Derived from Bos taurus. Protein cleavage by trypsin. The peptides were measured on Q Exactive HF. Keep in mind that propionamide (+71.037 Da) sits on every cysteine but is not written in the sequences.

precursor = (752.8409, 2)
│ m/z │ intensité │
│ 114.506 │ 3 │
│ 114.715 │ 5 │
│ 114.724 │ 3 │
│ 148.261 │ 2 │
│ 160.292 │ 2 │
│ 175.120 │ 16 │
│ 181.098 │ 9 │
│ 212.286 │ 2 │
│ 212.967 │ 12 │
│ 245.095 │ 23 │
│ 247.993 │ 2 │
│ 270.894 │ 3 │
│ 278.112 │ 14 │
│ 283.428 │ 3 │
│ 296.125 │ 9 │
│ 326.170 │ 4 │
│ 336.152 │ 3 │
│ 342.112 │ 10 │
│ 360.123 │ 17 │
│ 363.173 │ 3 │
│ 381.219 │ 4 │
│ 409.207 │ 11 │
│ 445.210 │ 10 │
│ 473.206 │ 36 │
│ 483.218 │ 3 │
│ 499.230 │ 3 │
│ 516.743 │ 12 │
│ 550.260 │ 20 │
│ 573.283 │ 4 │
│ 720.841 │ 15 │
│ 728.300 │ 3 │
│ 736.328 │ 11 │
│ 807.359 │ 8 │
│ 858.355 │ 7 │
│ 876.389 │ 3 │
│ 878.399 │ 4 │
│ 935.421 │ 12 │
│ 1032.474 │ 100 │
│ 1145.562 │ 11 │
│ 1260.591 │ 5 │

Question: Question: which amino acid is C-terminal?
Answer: Arginine, written R.

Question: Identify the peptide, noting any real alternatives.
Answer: M[Oxidation]PDLPGAAGEPYDR (very strong)

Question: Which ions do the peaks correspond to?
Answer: 175.120 y1, 550.260 y4, 736.328 y6, 807.359 y7, 878.399 y8, 935.421 y9, 1032.474 y10, 516.743 y10²⁺, 1145.562 y11, 573.283 y11²⁺, 1260.591 y12, 245.095 b2, 360.123 b3, 473.206 b4, 181.098 b2-CH4SO, 296.125 b3-CH4SO, 342.112 b3-H2O, 409.207 b4-CH4SO, 445.210 a4, 720.841 prec-CH4SO²⁺, 326.170 int. PDL, 483.218 int. PGAAGE

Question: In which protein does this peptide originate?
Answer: Kynurenine aminotransferase 1 (KYAT1, A0AAA9TKC4), residues 366 to 379 (other genes whose proteins hold it: 1).

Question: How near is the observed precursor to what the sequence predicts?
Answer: m/z (calc) = 752.8405; error = +0.6 ppm.

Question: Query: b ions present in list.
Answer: b2, b3 and b4.

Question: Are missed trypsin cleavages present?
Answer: None were missed.